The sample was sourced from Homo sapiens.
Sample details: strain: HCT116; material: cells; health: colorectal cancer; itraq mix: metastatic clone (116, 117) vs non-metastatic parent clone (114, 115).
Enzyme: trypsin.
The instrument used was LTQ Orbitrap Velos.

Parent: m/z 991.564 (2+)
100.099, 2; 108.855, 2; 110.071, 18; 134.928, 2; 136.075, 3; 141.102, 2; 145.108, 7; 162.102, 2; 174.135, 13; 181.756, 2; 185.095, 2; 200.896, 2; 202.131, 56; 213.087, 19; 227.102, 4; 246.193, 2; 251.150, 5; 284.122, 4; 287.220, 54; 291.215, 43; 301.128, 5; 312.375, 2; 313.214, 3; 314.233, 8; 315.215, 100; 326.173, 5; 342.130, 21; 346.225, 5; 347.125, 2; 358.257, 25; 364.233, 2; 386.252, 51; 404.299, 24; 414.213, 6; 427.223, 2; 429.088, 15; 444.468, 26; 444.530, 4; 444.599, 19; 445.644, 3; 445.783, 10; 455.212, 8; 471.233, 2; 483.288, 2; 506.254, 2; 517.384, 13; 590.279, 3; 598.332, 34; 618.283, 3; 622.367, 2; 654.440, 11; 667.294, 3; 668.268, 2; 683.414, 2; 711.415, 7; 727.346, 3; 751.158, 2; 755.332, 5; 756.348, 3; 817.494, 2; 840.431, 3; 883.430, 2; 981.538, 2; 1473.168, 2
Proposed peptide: [+144.1021]-GLAPDLPEDLYHLIK[+144.1021] - confident
Modifications: an iTRAQ 4-plex tag on the N-terminus and an iTRAQ 4-plex tag on K15 | Chemical formula: C87[13C]6H148N20[15N]2O25 | Bond coverage: 9 of 14 | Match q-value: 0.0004 | Protein match: Small ribosomal subunit protein uS15 (RPS13, P62277) | Neutral mass: 1981.113 Da | Stretches of unproven order: P4-D5, P7-Y11
What each peak is:
m/z 315.22: b2
m/z 202.13: b1
m/z 287.22: a2
m/z 386.25: b3
m/z 291.22: y1
m/z 598.33: b5
m/z 358.26: a3
m/z 404.30: y2
m/z 342.13: internal-PED
m/z 213.09: internal-PD
m/z 110.07: immonium H
m/z 517.38: y3
m/z 174.14: a1
m/z 654.44: y4
m/z 455.21: internal-DLPE
m/z 145.11: tag ion
m/z 711.42: b6
m/z 414.21: internal-LYH
m/z 251.15: internal-HL
m/z 326.17: internal-PDL
m/z 755.33: internal-PEDLYH
m/z 301.13: internal-YH
m/z 227.10: internal-PE
m/z 284.12: internal-APD
m/z 136.08: immonium Y
m/z 667.29: internal-PDLPED
m/z 364.23: internal-HLI